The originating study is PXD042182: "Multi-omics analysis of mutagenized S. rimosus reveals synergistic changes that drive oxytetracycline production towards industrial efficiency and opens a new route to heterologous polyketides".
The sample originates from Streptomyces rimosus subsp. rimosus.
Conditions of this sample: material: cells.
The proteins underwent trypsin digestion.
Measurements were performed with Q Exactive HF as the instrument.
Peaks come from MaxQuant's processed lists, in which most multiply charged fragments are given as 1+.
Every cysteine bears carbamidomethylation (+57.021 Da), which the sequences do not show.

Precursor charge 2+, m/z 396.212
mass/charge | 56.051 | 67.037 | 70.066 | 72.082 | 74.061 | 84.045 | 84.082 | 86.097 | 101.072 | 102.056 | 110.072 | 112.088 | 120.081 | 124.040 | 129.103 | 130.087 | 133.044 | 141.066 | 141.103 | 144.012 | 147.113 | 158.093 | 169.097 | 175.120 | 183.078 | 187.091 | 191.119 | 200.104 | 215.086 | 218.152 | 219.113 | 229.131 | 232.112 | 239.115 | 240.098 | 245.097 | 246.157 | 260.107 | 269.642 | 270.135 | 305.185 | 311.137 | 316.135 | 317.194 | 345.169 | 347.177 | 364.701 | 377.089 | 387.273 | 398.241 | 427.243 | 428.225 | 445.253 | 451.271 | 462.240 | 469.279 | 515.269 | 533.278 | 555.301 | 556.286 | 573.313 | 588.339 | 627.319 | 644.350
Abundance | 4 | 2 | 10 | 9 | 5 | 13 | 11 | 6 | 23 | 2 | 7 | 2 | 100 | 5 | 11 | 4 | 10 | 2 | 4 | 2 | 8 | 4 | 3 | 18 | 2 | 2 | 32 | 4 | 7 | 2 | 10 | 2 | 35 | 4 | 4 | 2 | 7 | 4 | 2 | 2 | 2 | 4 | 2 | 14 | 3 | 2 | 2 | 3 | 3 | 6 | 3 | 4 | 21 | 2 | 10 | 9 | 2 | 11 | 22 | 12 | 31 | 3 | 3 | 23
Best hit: FAQQAAR [near certain]
Modifications: none
Molecular formula: C34H54N12O10
Theoretical neutral mass: 790.4086 Da
Intensity explained: 56%
Bond coverage: 6 of 6
Fragment annotation:
84.045,immonium Q-NH3
101.072,immonium Q
112.088,immonium R-NH3
120.081,immonium F
158.093,y1-NH3
175.120,y1
191.119,a2
200.104,internal-AQ
219.113,b2
229.131,y2-NH3
246.157,y2
317.194,y3
347.177,b3
427.243,y4-H2O
428.225,y4-NH3
445.253,y4
556.286,y5-NH3
573.313,y5
627.319,y6-NH3
644.350,y6